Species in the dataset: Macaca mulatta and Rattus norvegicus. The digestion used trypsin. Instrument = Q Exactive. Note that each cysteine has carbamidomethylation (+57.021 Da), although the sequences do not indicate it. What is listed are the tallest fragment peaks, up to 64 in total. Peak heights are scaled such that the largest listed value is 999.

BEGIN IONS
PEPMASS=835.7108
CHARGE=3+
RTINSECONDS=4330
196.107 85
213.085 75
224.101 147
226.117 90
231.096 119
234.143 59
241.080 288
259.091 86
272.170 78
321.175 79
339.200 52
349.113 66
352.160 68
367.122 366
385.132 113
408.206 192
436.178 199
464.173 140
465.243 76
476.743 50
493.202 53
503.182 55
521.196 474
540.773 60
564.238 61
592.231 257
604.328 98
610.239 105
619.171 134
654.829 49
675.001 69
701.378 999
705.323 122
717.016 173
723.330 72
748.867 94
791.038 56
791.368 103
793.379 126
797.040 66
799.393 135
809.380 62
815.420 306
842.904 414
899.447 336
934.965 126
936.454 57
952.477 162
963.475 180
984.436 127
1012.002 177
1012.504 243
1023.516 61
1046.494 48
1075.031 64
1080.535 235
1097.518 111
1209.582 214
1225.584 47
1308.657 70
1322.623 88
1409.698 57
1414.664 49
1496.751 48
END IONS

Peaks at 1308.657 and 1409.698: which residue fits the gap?
With a residue mass of 101.048, threonine (T) matches the gap of 101.041.

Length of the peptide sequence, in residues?
25 residues in total.

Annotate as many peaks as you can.
- int PGA, 226.117
- a2, 231.096
- y2, 234.143
- b2-H2O, 241.080
- b2, 259.091
- y3, 321.175
- int PGAL, 339.200
- b4-H3PO4, 385.132
- y4, 408.206
- y9++, 476.743
- y11++, 540.773
- y6, 604.328
- b7-H3PO4, 610.239
- b6-H2O, 619.171
- y13++, 654.829
- y7, 701.378
- b8-H3PO4, 723.330
- y15++, 748.867
- y16++, 799.393
- y8, 815.420
- y17++, 842.904
- y18++, 899.447
- y19++, 934.965
- y9, 952.477
- y20++, 963.475
- y21++, 1012.002
- y21++ M+1, 1012.504
- y10, 1023.516
- y23-H3PO4++, 1075.031
- y11, 1080.535
- y12, 1209.582
- y13, 1308.657
- y14, 1409.698

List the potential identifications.
EEGS(+79.97)PGALSTSTVEGAHNPPVSSSK
Reliability: almost certain